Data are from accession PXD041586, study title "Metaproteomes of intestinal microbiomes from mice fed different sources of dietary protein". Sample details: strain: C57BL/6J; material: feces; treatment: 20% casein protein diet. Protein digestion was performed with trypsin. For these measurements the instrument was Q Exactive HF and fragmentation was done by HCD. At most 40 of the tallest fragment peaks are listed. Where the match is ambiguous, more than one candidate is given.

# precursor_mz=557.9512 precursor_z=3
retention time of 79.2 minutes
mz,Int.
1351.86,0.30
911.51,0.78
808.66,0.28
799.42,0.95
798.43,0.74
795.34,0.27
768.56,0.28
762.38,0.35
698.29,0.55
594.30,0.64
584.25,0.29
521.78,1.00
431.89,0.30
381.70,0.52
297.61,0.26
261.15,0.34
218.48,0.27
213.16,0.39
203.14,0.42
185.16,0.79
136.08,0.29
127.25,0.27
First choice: VIPVEEENPAFWNK - 90%
Modifications: none; Formula: C78H114N18O23; Calculated monoisotopic mass: 1670.8304 Da; Precursor error: +0.8 ppm; Backbone bonds with an ion: 4 of 13; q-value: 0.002; Observed mass: 1670.832 Da; Order not shown by the fragments: V1-I2, P3-N8, P9-A10, F11-W12, N13-K14
Fragment annotation: 185.16 a2, 213.16 b2, 261.15 y2, 381.70 y6(2+), 594.30 y4, 698.29 int PVEEEN, 762.38 y6